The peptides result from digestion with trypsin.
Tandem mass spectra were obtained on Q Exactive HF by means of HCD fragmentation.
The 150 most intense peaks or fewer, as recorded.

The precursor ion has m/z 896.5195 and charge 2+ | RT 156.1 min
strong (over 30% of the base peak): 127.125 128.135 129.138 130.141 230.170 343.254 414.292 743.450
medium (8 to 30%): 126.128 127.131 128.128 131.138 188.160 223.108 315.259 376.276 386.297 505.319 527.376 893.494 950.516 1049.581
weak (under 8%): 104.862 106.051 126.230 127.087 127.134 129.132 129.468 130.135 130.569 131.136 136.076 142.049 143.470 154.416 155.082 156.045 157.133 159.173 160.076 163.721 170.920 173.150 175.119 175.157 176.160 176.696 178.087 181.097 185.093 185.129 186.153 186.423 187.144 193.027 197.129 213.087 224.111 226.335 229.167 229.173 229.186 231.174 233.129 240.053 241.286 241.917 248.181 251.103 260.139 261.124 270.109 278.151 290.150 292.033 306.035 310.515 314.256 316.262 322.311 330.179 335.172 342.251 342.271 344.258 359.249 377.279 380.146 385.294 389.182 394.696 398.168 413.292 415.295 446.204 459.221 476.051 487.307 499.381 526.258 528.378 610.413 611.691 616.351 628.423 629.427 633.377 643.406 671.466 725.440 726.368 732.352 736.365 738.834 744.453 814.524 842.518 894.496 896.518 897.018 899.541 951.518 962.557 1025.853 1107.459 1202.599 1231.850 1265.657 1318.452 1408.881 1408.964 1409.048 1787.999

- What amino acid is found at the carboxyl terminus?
  K, lysine.

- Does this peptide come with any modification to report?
  Modified: yes (a TMT 6/10/11-plex tag on the N-terminus and a TMT 6/10/11-plex tag on K12).

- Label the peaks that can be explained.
  tag reporter 126.128, GP-CO internal 127.087, tag reporter 127.125, tag reporter 127.131, tag reporter 127.134, tag reporter 128.128, tag reporter 128.135, tag reporter 129.132, tag reporter 129.138, tag reporter 130.135, tag reporter 130.141, tag reporter 131.136, tag reporter 131.138, immonium Y 136.076, GP internal 155.082, AI-CO internal 157.133, AI internal 185.129, intact tag 230.170, intact tag M+1 231.174, PY-CO internal 233.129, PY internal 261.124, a_1+ 315.259, a_1+ M+1 316.262, b_1+ 343.254, b_1+ M+1 344.258, y_1-NH3+ 359.249, y_1+ 376.276, y_1+ M+1 377.279, a_2+ 386.297, PYQ internal 389.182, b_2+ 414.292, b_2+ M+1 415.295, GPYQ internal 446.204, y_2-H2O+ 487.307, a_3+ 499.381, y_2+ 505.319, b_3+ 527.376, b_3+ M+1 528.378, b_4-H2O+ 610.413, y_3-NH3+ 616.351, b_4+ 628.423, b_4+ M+1 629.427, y_3+ 633.377, b_5-H2O+ 725.440, b_5+ 743.450, b_5+ M+1 744.453, a_6+ 814.524, b_6+ 842.518, y_5+ 893.494, y_5+ M+1 894.496, prec++ 896.518, prec++ M+1 897.018, b_7+ 899.541, y_6+ 950.516, y_6+ M+1 951.518, y_7+ 1049.581, y_9+ 1265.657

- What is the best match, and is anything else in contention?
  * [+229.1629]-LAITDVGPYQEK[+229.1629]: 99%

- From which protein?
  ATP synthase subunit alpha (EMIHUDRAFT_433142, R1D3D2), residues 490 to 501 (not unique: other genes encoding it, 1).

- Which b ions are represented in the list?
  b1, b2, b3, b4, b5, b6 and b7.

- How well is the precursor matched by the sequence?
  +3.4 ppm, based on a calculated m/z of 896.5165.

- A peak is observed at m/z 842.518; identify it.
  What appears at m/z 842.518 is b_6+, namely the first 6 residues (LAITDV), charge 1+.